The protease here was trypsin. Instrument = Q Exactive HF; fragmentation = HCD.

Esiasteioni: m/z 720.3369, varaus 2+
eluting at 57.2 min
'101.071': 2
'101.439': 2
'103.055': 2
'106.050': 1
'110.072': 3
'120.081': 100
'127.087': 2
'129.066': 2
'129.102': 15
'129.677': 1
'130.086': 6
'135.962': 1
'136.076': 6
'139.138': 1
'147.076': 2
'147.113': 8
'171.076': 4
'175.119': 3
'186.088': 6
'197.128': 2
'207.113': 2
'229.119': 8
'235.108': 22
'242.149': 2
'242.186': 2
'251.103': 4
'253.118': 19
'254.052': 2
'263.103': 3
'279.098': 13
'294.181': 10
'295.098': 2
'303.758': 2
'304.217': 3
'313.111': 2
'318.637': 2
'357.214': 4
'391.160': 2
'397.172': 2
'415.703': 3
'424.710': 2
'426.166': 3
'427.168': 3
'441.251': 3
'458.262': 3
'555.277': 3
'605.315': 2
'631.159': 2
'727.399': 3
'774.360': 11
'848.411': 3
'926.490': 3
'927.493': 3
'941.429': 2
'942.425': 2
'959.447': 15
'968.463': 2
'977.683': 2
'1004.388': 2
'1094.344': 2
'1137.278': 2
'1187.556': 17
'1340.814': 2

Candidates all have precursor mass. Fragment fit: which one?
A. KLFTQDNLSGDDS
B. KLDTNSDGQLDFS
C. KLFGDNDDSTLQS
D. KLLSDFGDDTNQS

The peptide is KLDTNSDGQLDFS (B).

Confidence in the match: firm
Annotated peaks:
imm. Q 101.071
y1 106.050
imm. F 120.081
int GQ 186.088
int LD 229.119
y2-H2O 235.108
int QL 242.149
b2 242.186
y2 253.118
int DF 263.103
b3 357.214
b4 458.262
b5-NH3 555.277
b7 774.360
b9-H2O 941.429
b9-NH3 942.425
b9 959.447
b11 1187.556